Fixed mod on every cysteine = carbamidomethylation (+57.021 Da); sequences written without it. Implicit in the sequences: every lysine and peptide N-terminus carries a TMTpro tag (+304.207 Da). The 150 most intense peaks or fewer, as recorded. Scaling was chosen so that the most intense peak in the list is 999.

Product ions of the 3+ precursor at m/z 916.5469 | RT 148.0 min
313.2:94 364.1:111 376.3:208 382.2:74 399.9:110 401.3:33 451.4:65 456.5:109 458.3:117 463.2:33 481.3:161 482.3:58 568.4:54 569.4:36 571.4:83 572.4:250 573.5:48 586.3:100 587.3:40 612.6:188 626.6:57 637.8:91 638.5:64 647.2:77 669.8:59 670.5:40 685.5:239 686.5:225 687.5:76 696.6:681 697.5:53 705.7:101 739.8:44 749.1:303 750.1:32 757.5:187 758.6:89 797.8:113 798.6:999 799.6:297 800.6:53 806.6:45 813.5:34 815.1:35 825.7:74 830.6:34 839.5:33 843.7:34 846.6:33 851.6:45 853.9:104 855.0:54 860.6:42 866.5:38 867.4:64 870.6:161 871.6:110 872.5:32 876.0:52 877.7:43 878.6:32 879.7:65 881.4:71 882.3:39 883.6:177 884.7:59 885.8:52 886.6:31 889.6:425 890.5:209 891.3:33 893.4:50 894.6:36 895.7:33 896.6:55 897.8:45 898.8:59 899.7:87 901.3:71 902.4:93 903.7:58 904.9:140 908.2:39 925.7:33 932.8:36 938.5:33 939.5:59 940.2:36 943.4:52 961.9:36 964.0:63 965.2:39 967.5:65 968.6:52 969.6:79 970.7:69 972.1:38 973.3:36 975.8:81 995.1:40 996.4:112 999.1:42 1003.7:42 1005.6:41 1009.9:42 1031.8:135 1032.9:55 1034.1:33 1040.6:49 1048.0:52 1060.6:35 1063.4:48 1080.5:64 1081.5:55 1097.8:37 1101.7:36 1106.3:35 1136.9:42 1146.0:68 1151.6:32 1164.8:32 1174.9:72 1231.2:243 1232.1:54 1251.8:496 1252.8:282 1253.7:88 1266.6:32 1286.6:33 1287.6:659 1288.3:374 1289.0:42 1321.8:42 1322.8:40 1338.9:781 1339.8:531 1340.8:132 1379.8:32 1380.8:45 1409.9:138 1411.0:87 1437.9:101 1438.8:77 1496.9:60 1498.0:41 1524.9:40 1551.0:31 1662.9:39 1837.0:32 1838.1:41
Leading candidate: APVIIIPQSSVSPNAVIADLGLIR (prob. 99%)
Mods: only the fixed ones
Monoisotopic mass: 2746.6281 Da
Protein match: Intermembrane lipid transfer protein VPS13C (VPS13C, Q709C8)
Protein positions: 1762-1785
Species: Homo sapiens
Precursor neutral mass: 2746.619 Da
Residues whose order the peaks leave open: P2-V3, P7-Q8, P13-N14
Identified fragments: 376.3 (b1); 399.9 (b5++); 401.3 (y3); 456.5 (b6++); 458.3 (y4); 571.4 (y5); 572.4 (b3); 573.5 (b3 isotope); 612.6 (b9++); 626.6 (y12++); 685.5 (b4); 686.5 (y6); 687.5 (y6 isotope); 705.7 (b11++); 749.1 (b12++); 757.5 (y7); 758.6 (y7 isotope); 797.8 (b13++ or y16-H2O++); 798.6 (b5); 799.6 (b5 isotope); 806.6 (y16++); 870.6 (y8); 871.6 (y8 isotope); 883.6 (a6); 889.6 (b15++); 969.6 (y9); 975.8 (y19++); 996.4 (b17++); 1031.8 (b18++); 1040.6 (y10); 1231.2 (b22++); 1251.8 (y12); 1252.8 (y12 isotope); 1287.6 (b23++); 1338.9 (y13); 1339.8 (y13 isotope); 1409.9 (b11); 1411.0 (b11 isotope); 1437.9 (y14); 1438.8 (y14 isotope); 1496.9 (b12); 1498.0 (b12 isotope); 1524.9 (y15); 1837.0 (y18); 1838.1 (y18 isotope)

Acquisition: The sample was taken from Homo sapiens. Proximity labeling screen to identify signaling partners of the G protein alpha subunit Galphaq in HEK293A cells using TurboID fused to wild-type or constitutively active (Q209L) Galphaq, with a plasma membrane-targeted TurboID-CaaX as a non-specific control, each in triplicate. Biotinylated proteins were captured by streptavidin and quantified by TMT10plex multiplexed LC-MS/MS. Recorded for this sample: strain: HEK293A; material: cells; extract: streptavidin pulldown of biotinylated proteins; multiplexed conditions: Galphaq(Q209L)-TurboID, Galphaq(wild type)-TurboID, TurboID-CaaX control. Enzymatic digestion was performed using trypsin. Acquisition: CID on Orbitrap Fusion. The fragment scans are low resolution (about ±0.5 m/z).